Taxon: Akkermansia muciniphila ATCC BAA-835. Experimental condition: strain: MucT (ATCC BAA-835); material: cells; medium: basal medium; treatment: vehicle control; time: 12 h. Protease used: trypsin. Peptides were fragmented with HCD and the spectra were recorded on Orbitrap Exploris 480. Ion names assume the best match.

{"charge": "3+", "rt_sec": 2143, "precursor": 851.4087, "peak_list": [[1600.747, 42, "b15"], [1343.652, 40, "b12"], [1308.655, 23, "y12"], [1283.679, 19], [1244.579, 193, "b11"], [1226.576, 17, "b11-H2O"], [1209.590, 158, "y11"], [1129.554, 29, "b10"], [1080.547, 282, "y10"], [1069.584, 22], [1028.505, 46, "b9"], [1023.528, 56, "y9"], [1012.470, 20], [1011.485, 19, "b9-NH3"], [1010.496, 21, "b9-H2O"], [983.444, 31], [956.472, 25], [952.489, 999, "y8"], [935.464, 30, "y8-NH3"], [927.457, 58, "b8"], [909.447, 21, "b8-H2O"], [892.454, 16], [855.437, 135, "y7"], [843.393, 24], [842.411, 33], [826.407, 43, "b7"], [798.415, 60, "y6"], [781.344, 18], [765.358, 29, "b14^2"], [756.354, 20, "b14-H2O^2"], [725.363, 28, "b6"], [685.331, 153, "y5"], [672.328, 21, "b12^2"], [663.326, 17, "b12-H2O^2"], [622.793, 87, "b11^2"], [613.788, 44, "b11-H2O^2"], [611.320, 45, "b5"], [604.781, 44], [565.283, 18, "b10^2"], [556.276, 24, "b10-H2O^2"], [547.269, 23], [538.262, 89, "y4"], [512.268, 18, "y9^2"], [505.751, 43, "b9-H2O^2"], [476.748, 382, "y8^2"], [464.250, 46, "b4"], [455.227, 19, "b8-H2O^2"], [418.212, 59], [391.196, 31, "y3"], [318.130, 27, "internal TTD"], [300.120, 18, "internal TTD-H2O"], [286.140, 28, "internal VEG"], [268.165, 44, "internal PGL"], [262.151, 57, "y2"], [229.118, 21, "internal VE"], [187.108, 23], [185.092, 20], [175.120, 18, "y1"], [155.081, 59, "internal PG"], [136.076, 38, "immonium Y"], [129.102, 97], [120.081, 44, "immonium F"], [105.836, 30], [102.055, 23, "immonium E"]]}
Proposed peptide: KTAYFNTTTTDVEGAPGLFFESR 0.90
Calculated monoisotopic mass: 2551.2231 Da
Bond coverage: 19 of 22
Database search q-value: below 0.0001
Protein: Prepilin-type N-terminal cleavage/methylation domain-containing protein (Amuc_0745, B2UQ46)
Protein positions: 121-143